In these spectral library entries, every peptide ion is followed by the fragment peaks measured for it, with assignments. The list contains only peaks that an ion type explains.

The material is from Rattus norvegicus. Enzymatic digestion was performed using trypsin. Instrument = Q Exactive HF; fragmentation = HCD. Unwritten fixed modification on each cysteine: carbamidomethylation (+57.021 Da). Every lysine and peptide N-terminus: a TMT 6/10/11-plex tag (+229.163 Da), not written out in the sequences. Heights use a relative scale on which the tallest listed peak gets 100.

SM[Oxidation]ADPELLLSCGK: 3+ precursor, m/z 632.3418
102.06	5	immonium E
133.04	8	immonium C(cam)
199.11	7	internal PE-CO
199.18	6	internal LL-CO
201.12	3	internal LS
227.10	22	internal PE
227.18	5	internal LL
230.17	36	intact tag
248.07	4	internal SC
297.17	8	y3²⁺
340.19	8	internal PEL
376.28	44	y1
433.30	59	y2
535.28	4	b3
586.30	13	b4-CH4SO
593.33	52	y3
650.30	60	b4
662.34	4	y4-H2O
680.36	100	y4
793.45	34	y5
876.40	91	b6
925.48	10	b7-CH4SO
989.48	54	b7
1038.56	4	b8-CH4SO
1102.57	15	b8
Estimated confidence: 0.99

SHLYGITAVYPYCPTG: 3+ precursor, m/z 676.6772
110.07	90	immonium H
133.04	25	immonium C(cam)
136.08	94	immonium Y
177.09	19	y2
230.17	100	intact tag
256.13	17	y3-H2O
274.14	84	y3
394.22	22	b5²⁺
421.15	31	internal PYC
434.17	14	y4
450.76	14	b6²⁺
454.26	19	b2
492.28	59	b7-H2O²⁺
501.28	20	b7²⁺
527.80	46	b8-H2O²⁺
536.80	50	b8²⁺
567.35	23	b3
586.34	17	b9²⁺
730.41	15	b4
787.43	22	b5
900.52	14	b6
1072.60	15	b8
1171.66	22	b9
Estimated confidence: 0.99

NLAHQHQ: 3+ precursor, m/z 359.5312
101.07	12	immonium Q
110.07	100	immonium H
147.08	18	y1
230.17	25	intact tag
266.13	10	y2-H2O
275.13	3	y4²⁺
284.14	8	y2
333.20	4	b4²⁺
344.21	31	b1
394.19	2	y3-H2O
395.17	5	y3-NH3
397.23	6	b5²⁺
429.31	4	a2
457.30	28	b2
528.34	20	b3
549.25	4	y4
665.39	10	b4
765.45	2	a5
793.45	7	b5
Estimated confidence: 0.98

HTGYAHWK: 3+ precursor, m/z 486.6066
110.07	100	immonium H
136.08	10	immonium Y
159.09	4	immonium W
230.17	51	intact tag
350.22	8	y3²⁺
367.23	17	b1
376.28	53	y1
448.73	5	b6²⁺
468.28	3	b2
480.61	5	precursor-H2O³⁺
525.30	6	b3
562.36	35	y2
660.37	5	a4
688.36	14	b4
699.41	4	y3
759.40	18	b5
Estimated confidence: 0.99

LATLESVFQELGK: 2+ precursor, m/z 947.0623
120.08	7	immonium F
230.17	100	intact tag
315.26	35	a1
343.25	79	b1
376.28	32	y1
386.30	7	a2
414.29	41	b2
415.29	5	y2-H2O
433.30	58	y2
515.34	33	b3
546.38	29	y3
628.42	28	b4
675.43	19	y4
757.47	41	b5
844.50	27	b6
925.56	23	b7-H2O
943.56	22	b7
950.56	48	y6
1049.62	10	y7
1050.63	10	y7 M+1
1090.64	14	b8
1136.66	32	y8
1218.70	12	b9
1265.71	23	y9
1347.74	15	b10
1378.78	15	y10
1460.82	7	b11
1479.82	17	y11
Estimated confidence: 0.99